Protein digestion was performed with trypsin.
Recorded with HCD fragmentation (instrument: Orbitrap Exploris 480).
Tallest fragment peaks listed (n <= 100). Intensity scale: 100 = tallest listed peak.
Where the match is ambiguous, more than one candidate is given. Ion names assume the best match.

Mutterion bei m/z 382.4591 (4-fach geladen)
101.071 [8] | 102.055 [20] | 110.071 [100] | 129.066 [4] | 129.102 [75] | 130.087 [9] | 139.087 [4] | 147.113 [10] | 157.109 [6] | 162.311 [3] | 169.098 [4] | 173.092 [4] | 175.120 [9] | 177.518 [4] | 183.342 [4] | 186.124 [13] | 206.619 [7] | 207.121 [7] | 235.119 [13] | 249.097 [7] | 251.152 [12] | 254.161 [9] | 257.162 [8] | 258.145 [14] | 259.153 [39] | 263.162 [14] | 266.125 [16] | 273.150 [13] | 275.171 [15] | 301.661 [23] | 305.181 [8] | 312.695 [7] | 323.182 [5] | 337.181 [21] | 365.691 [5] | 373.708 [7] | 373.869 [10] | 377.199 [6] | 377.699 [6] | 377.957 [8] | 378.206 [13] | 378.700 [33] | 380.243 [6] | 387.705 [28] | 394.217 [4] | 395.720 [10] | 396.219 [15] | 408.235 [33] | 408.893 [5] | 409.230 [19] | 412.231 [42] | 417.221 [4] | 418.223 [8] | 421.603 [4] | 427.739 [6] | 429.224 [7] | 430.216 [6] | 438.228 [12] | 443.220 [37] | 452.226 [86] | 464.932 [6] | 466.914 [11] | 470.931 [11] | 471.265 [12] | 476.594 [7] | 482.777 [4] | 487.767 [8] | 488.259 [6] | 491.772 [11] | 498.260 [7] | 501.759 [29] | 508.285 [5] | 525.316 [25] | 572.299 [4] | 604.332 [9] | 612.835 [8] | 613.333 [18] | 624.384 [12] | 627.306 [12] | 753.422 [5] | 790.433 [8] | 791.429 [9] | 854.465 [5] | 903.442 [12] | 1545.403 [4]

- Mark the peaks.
  * 147.113 = y1
* 275.171 = y2
* 412.231 = y3
* 206.619 = y3++
* 525.316 = y4
* 263.162 = y4++
* 624.384 = y5
* 312.695 = y5++
* 753.422 = y6
* 854.465 = y7
* 427.739 = y7++
* 491.772 = y9++
* 373.869 = y10+++
* 254.161 = b2
* 408.235 = b4
* 273.150 = b5++
* 301.661 = b6++
* 337.181 = b7++
* 387.705 = b8++
* 903.442 = b9
* 452.226 = b9++
* 501.759 = b10++
* 418.223 = b12+++
* 129.102 = y1-H2O
* 130.087 = y1-NH3
* 257.162 = y2-H2O
* 258.145 = y2-NH3
* 394.217 = y3-H2O
* 508.285 = y4-NH3
* 378.700 = b8-H2O++
* 443.220 = b9-H2O++
* 380.243 = a4
* 377.957 = parent-H2O++++
* 378.206 = parent-NH3++++
* 129.066 = int. GA
* 173.092 = int. AT
* 251.152 = int. LH
* 266.125 = int. HQ
* 101.071 = imm(Q)
* 102.055 = imm(E)
* 110.071 = imm(H)

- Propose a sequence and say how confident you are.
  RPPGHGATEVLHQK
Reliability: 99%